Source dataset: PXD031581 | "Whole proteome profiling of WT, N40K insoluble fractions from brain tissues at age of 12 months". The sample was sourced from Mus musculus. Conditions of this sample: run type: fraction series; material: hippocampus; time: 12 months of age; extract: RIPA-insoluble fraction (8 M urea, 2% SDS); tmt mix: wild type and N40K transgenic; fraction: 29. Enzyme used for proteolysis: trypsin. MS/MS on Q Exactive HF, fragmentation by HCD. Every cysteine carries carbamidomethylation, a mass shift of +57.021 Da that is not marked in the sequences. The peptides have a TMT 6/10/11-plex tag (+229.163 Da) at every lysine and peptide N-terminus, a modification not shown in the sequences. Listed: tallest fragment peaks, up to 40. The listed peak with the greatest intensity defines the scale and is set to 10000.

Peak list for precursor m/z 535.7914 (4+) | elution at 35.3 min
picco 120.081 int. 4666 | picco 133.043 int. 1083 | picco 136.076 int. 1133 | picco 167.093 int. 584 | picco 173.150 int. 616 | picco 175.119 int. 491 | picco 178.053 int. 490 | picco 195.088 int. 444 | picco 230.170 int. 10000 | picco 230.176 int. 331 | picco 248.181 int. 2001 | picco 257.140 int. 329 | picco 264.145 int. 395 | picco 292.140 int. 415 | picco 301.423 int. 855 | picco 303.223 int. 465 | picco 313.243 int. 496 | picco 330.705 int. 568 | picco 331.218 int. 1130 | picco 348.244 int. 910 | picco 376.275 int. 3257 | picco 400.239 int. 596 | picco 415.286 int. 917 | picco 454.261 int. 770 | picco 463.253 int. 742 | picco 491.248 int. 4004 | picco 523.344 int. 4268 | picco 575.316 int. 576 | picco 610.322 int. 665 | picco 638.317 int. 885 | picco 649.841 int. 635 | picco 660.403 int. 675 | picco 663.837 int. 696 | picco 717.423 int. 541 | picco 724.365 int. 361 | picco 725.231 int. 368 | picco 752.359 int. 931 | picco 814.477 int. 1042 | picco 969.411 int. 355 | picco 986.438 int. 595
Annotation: 230.17 whole tag | 120.08 immonium F | 523.34 y2 | 491.25 b2 | 376.28 y1 | 331.22 b1 | 133.04 immonium C(cam) | 814.48 y5 | 752.36 b4 | 415.29 GK internal | 638.32 b3 | 463.25 a2 | 663.84 b7^2 | 660.40 y3 | 610.32 a3 | 167.09 GH-CO internal | 575.32 CGK internal | 330.71 y3^2 | 717.42 y4 | 303.22 a1 | 195.09 GH internal | 292.14 PGH internal | 724.37 a4 | 969.41 b6
Top hit: TCFNCGKPGHFK, probability 99%
Mods: only the fixed ones | Chemical formula: C87[13C]12H153N22[15N]3O23S2 | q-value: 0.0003 | Protein's organism: Mus musculus